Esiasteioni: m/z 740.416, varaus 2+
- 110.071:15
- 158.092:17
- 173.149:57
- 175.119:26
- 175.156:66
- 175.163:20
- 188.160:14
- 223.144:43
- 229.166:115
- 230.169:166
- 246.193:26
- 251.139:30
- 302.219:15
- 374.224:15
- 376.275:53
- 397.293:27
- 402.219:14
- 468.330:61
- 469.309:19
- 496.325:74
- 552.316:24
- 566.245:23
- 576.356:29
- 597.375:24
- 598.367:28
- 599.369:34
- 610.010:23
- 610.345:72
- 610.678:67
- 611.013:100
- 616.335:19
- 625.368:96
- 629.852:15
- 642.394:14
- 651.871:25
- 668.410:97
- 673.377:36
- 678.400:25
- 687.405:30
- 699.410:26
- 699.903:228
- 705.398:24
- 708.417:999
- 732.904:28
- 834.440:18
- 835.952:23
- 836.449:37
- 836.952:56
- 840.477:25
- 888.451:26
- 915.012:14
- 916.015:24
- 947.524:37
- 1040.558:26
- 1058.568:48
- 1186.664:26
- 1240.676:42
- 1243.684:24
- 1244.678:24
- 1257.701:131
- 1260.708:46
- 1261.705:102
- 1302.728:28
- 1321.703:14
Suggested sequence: (+229.16)-M(+15.99)RLEEAEK(+229.16)
Chance of being right: 90%
Other possibilities: none
Mods: a TMT 6/10/11-plex tag on the N-terminus, oxidation on M1 and a TMT 6/10/11-plex tag on K8; Intensity explained: 38%; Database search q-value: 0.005
Matched peaks: y1 = 376.275 | y3 = 576.356 | y4 = 705.398 | y5 = 834.440 | y6 = 947.524 | y7++ = 552.316 | b2-CH4SO = 469.309 | b5-CH4SO = 840.477 | b7-CH4SO = 1040.558 | parent-CH4SO++ = 708.417 | tag ion = 230.169

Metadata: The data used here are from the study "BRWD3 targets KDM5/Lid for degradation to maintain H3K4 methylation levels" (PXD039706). In terms of species, the sample is from Drosophila melanogaster. The sample: material: embryos; time: 18-24 h after egg laying; extract: anti-HA immunoprecipitation; mixed conditions: BRWD3-HA IP and Oregon-R control IP, 3 replicates each. Enzyme used for proteolysis: trypsin. Recorded with HCD fragmentation (instrument: Orbitrap Fusion).